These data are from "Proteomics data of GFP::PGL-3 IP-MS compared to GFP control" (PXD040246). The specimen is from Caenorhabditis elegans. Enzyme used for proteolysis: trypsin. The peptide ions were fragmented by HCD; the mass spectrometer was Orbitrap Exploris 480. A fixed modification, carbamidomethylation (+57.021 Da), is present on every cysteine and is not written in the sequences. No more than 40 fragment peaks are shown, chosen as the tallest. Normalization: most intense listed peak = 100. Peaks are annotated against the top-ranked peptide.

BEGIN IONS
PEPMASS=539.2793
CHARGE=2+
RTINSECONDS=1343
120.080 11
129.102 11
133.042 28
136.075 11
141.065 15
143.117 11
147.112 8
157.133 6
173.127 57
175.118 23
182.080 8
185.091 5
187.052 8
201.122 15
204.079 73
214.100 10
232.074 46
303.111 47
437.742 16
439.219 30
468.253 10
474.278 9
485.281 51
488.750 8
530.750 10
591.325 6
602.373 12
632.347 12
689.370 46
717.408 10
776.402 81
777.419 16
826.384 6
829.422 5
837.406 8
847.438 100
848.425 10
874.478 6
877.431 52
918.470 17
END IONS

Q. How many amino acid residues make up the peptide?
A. Number of residues: 8.

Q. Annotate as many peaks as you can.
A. a2 (173.127) | y6 (877.431) | y6 2+ (439.219) | immonium C(cam) (133.042) | y1 (175.118) | b2 (201.122) | y4 (602.373) | y3 (474.278) | y7 2+ (488.750)

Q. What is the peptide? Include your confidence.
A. TVCDKWIR - firm

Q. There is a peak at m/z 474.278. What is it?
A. Ion y3 is the peak at m/z 474.278: the last 3 residues (WIR), charge 1+.

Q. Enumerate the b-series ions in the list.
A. b2.

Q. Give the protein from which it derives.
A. Vitellogenin-3 (vit-3, Q9N4J2), residues 1096 to 1103; the same sequence is also encoded elsewhere (other genes: 2).